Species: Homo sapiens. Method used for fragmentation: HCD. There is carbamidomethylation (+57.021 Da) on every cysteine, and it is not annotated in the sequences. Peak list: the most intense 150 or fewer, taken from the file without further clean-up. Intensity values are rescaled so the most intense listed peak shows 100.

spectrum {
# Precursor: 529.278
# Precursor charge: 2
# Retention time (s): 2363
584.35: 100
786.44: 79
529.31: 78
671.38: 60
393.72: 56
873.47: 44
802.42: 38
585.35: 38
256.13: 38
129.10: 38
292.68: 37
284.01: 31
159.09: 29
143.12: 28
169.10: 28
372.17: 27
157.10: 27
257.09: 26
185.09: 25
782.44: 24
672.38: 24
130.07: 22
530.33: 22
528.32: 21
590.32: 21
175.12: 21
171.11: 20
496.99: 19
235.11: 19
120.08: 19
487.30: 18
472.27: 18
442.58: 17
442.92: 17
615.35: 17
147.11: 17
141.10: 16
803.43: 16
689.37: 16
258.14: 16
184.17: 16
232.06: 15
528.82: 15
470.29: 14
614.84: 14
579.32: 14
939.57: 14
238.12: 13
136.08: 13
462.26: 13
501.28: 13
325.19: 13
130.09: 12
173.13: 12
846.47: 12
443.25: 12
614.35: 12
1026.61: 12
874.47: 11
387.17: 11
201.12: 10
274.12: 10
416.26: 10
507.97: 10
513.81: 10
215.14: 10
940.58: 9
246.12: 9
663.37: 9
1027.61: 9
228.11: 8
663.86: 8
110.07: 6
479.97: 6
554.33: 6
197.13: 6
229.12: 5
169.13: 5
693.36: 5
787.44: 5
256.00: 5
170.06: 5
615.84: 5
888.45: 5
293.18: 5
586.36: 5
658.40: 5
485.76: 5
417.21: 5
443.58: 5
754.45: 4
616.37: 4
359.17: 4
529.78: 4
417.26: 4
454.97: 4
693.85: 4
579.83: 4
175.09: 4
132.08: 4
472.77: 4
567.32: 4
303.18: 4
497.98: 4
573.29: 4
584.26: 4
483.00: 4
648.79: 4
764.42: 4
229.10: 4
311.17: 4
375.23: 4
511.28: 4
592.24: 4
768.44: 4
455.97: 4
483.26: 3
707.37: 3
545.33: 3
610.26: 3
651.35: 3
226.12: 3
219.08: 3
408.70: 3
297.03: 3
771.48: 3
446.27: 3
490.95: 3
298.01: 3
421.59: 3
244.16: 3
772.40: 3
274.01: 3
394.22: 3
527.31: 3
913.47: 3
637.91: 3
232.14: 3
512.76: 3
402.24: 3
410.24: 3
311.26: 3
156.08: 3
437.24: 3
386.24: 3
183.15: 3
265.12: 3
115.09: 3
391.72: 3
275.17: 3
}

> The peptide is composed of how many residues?
The peptide is 10 residues long.

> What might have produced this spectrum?
- SPAMSPALQR	99%

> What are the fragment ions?
175.12 is y1 | 303.18 is y2 | 416.26 is y3 | 487.30 is y4 | 584.35 is y5 | 292.68 is y5^2 | 671.38 is y6 | 802.42 is y7 | 873.47 is y8 | 485.76 is y9^2 | 185.09 is b2 | 256.13 is b3 | 387.17 is b4 | 238.12 is b3-H2O | 157.10 is a2 | 359.17 is a4 | 410.24 is internal PALQ | 293.18 is y5^2+i | 417.26 is y3+i | 585.35 is y5+i | 586.36 is y5+2i | 672.38 is y6+i | 803.43 is y7+i | 874.47 is y8+i

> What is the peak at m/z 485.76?
The ion y9^2 gives the peak at m/z 485.76; it corresponds to the last 9 residues (PAMSPALQR), charge 2+.

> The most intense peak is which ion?
Identity of m/z 584.35: y5 - the last 5 residues (PALQR), charge 1+.

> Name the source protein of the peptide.
Splicing factor ESS-2 homolog (ESS2, Q96DF8), residues 391 to 400.

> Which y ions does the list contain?
y1, y2, y3, y4, y5, y6, y7, y8 and y9.